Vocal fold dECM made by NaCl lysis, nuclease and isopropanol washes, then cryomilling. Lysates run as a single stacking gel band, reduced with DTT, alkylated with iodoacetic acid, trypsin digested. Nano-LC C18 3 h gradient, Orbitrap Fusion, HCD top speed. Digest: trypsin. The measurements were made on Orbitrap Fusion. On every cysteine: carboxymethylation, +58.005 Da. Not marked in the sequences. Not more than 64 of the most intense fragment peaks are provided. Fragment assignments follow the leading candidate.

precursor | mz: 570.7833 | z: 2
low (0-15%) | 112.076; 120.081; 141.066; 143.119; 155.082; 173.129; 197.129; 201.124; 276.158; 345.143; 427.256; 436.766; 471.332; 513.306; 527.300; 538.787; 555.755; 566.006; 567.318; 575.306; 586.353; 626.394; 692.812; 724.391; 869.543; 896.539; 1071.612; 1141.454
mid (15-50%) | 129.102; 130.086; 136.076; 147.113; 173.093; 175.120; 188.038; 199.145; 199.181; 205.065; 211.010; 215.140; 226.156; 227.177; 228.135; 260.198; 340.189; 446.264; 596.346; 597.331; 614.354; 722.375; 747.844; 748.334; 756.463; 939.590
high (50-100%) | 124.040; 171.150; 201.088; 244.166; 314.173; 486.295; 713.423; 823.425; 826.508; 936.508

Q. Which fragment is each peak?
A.
| m/z | ion |
|---|---|
| 147.113 | y1 |
| 276.158 | y2 |
| 446.264 | y4 |
| 575.306 | y5 |
| 722.375 | y6 |
| 823.425 | y7 |
| 936.508 | y8 |
| 205.065 | b2 |
| 129.102 | y1-H2O |
| 130.086 | y1-NH3 |
| 141.066 | b2-CH4SO |
| 538.787 | precursor-CH4SO(2+) |
| 120.081 | F immonium |

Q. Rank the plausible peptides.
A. GM(+15.99)ITFEGLEK (near certain)

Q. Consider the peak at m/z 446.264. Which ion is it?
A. m/z: 446.264 | Ion: y4 | Description: the last 4 residues (GLEK), charge 1+

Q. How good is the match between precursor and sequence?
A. The calculated m/z is 570.7839, so the error is -1.1 ppm.

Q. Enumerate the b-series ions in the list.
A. b2.